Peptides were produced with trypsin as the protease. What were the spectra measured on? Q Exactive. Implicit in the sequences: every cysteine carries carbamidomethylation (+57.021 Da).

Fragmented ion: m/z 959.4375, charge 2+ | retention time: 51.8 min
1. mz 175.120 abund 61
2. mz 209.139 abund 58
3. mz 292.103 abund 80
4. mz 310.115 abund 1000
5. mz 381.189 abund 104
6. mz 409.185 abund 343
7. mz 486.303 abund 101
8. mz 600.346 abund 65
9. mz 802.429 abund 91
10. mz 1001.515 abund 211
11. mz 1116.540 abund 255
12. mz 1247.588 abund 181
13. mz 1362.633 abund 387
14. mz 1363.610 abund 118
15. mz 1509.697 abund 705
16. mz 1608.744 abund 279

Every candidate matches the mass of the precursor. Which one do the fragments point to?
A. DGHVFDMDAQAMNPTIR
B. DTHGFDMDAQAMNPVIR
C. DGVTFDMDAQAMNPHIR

Chosen: A (DGHVFDMDAQAMNPTIR).

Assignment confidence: secure, 99%
Fragment assignments:
- 175.120: y1+
- 486.303: y4+
- 600.346: y5+
- 802.429: y7+
- 1001.515: y9+
- 1116.540: y10+
- 1247.588: y11+
- 1362.633: y12+
- 1509.697: y13+
- 1608.744: y14+
- 310.115: b3+
- 409.185: b4+
- 292.103: b3-H2O+
- 381.189: a4+